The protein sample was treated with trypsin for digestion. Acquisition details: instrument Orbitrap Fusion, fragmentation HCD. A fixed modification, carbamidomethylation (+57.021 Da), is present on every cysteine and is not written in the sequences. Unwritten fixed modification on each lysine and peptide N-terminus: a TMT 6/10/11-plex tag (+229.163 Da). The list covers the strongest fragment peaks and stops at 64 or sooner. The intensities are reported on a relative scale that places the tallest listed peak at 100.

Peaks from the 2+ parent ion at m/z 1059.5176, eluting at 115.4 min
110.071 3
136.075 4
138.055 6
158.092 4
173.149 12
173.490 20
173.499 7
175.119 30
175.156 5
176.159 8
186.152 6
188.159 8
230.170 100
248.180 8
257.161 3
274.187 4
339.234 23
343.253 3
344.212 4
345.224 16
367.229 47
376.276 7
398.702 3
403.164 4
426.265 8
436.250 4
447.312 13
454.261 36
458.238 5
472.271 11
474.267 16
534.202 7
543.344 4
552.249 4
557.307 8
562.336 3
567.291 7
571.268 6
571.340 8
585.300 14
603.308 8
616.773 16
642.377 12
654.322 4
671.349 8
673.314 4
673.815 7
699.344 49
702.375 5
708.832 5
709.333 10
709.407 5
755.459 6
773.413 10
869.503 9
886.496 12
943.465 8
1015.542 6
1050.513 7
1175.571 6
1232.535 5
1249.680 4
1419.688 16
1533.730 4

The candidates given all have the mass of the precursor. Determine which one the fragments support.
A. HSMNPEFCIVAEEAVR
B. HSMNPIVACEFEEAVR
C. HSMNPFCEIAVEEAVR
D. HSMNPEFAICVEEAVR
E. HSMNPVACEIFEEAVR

C, that is, HSMNPFCEIAVEEAVR. Matches (b and y ions) = 16 for A, 11 for B, 21 for C, 13 for D and 11 for E.

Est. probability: 0.99
Peak annotations: 110.071 H immonium; 158.092 y1-NH3; 175.119 y1; 230.170 intact tag; 257.161 y2-NH3; 274.187 y2; 339.234 a1; 345.224 y3; 367.229 b1; 403.164 internal-CEI; 426.265 a2; 436.250 b2-H2O; 454.261 b2; 474.267 y4; 534.202 internal-PFCE; 557.307 a3; 567.291 b3-H2O; 585.300 b3; 603.308 y5; 616.773 b8 2+; 671.349 a4; 673.314 b9 2+; 699.344 b4; 702.375 y6; 708.832 b10 2+; 773.413 y7; 886.496 y8; 943.465 b6; 1015.542 y9; 1050.513 precursor-H2O 2+; 1175.571 y10; 1232.535 b8; 1419.688 y12; 1533.730 y13
Another precursor seems to contribute: NQVALNPQNTVFDAK, charge 2, m/z 1059.09; its peaks: 376.276 y1; 447.312 y2; 472.271 b2; 562.336 y3; 571.340 b3; 642.377 b4; 709.407 y4; 755.459 b5; 869.503 b6